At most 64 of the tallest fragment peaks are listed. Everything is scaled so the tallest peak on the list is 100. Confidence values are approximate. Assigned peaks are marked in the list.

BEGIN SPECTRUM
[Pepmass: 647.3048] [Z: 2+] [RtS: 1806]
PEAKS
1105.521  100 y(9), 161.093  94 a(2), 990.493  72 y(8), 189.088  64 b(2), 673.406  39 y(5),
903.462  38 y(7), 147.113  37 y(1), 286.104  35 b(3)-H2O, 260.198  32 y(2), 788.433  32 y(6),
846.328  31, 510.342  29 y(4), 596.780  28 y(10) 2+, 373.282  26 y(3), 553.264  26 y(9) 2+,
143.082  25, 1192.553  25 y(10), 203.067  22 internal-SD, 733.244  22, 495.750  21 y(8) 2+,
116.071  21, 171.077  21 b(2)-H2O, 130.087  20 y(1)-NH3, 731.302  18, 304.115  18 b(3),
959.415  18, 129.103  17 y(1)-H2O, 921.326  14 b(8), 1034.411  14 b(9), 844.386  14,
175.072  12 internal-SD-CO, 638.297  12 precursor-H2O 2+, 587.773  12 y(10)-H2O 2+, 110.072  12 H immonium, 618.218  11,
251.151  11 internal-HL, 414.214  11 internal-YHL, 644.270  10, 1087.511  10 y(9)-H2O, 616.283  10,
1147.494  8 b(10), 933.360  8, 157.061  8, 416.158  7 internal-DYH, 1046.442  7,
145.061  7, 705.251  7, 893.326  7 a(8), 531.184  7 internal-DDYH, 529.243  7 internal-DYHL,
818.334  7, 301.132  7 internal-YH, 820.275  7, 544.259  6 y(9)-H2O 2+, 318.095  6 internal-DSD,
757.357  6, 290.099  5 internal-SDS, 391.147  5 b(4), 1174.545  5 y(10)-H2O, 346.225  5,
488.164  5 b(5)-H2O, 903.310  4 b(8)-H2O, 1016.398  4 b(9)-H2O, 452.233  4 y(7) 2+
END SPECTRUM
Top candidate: TSDSDDYHLLK
Confidence: high, 99%
Modified residues: none
Elemental formula: C55H84N14O22
Calculated mass: 1292.5885 Da
Observed mass: 1292.595 Da

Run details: The sample originates from Homo sapiens. Fragmentation method: HCD.